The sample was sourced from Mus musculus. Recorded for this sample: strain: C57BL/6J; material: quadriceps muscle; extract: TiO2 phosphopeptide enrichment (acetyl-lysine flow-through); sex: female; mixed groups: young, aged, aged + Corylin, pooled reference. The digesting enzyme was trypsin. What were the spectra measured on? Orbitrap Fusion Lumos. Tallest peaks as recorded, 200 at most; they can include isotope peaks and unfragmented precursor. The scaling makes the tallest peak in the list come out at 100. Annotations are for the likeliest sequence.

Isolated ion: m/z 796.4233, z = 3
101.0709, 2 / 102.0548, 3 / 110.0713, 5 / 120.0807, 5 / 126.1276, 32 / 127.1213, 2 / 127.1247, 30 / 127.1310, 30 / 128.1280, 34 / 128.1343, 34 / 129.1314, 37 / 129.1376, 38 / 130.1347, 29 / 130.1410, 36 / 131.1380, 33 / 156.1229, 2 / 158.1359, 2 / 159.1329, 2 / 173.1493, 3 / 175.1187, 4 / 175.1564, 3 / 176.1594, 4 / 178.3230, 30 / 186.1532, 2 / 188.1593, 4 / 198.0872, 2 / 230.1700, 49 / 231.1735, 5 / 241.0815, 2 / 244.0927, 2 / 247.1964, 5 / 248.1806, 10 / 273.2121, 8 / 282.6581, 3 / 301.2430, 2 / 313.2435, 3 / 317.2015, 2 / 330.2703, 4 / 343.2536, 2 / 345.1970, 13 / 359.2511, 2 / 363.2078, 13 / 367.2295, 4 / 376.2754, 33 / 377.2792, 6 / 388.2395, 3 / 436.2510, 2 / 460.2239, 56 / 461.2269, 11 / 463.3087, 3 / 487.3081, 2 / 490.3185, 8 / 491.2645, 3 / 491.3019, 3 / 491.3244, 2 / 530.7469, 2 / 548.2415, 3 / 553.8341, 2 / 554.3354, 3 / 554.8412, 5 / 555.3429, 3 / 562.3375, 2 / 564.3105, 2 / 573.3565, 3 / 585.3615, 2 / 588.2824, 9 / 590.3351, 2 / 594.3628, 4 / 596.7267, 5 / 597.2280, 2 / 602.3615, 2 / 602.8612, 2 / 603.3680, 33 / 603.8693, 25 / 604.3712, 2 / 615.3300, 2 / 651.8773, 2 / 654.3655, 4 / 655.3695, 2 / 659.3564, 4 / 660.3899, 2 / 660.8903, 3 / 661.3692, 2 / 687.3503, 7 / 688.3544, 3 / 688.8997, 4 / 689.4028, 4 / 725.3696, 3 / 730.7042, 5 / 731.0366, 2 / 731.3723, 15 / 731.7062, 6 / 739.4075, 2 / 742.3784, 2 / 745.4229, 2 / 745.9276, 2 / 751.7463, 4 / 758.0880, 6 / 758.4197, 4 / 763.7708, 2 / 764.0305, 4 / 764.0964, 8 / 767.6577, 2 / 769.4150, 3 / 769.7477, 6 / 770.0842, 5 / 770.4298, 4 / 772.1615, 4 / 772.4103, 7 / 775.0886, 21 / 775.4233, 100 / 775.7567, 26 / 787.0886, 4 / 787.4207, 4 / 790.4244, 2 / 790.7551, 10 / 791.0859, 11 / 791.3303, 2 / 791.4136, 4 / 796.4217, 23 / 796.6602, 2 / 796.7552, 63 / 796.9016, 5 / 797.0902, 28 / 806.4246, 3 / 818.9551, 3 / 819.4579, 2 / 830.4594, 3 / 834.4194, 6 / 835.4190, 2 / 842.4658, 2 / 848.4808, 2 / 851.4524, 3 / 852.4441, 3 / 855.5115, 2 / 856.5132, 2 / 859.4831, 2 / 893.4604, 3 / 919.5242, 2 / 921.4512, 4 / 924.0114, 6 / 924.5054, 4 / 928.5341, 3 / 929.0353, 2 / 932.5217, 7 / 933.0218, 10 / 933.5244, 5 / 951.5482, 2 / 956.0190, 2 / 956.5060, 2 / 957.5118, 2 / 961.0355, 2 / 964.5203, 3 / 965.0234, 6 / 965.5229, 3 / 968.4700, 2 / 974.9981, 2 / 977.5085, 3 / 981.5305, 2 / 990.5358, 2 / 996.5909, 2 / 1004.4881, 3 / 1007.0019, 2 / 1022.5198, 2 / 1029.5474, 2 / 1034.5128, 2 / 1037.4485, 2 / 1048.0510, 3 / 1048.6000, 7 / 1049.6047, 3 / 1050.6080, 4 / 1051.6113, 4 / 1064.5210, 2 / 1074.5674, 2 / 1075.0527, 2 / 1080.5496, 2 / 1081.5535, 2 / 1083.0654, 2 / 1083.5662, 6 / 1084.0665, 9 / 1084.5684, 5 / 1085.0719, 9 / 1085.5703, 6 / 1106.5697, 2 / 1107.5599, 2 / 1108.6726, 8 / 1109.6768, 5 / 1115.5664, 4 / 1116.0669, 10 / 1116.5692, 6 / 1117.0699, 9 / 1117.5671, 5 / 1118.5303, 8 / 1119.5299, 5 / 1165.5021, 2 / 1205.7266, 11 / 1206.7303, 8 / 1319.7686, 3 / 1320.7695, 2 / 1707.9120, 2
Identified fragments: y1 (376.28) | y2 (491.30) | y3 (654.37) | y5 (1108.67) | y5 2+ (554.84) | y6 (1205.73) | y6 2+ (603.37) | y7 (1319.77) | y7 2+ (660.39) | y12 2+ (964.52) | b1 (345.20) | b2 (460.22) | b3 (588.28) | b4 (687.35) | b5 (834.42) | b6 (921.45) | y1-NH3 (359.25) | y6-H2O 2+ (594.36) | y7-NH3 2+ (651.88) | y12-CH4SO 2+ (932.52) | b7-CH4SO (1004.49) | b8-CH4SO (1118.53) | b8-NH3 (1165.50) | a1 (317.20) | a4 (659.36) | a5 (806.42) | a6 (893.46) | prec-CH4SO 3+ (775.09) | prec-H2O 3+ (790.42) | prec 3+ (796.42) | int PPK[TMT6plex]YD (830.46) | Imm-Q (101.07) | Imm-F (120.08) | intact tag (230.17) | tag reporter (126.13) | tag reporter (127.12) | tag reporter (127.12) | tag reporter (127.13) | tag reporter (128.13) | tag reporter (128.13) | tag reporter (129.13) | tag reporter (129.14) | tag reporter (130.13) | tag reporter (130.14) | tag reporter (131.14) | intact tag iso1 (231.17) | y1 iso1 (377.28) | b2 iso1 (461.23) | y5 2+ iso1 (555.34) | y6 2+ iso1 (603.87) | y6 2+ iso2 (604.37) | y3 iso1 (655.37) | y7 2+ iso1 (660.89) | b4 iso1 (688.35) | prec 3+ iso1 (796.76) | prec 3+ iso2 (797.09) | b5 iso1 (835.42) | y12-CH4SO 2+ iso1 (933.02) | y12-CH4SO 2+ iso2 (933.52) | y12 2+ iso1 (965.02) | y12 2+ iso2 (965.52) | y5 iso1 (1109.68) | b8-CH4SO iso1 (1119.53) | y6 iso1 (1206.73) | y7 iso1 (1320.77)
Likeliest peptide: [TMT6plex]-DDQVFSM[Oxidation]NPPK[TMT6plex]YDK[TMT6plex] (prob. 99%)
Mods: a TMT 6/10/11-plex tag on the N-terminus, oxidation on M7, a TMT 6/10/11-plex tag on K11 and a TMT 6/10/11-plex tag on K14
Chemical formula: C98[13C]12H170N21[15N]3O32S
Explained intensity: 58%
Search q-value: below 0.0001
Taxon: Mus musculus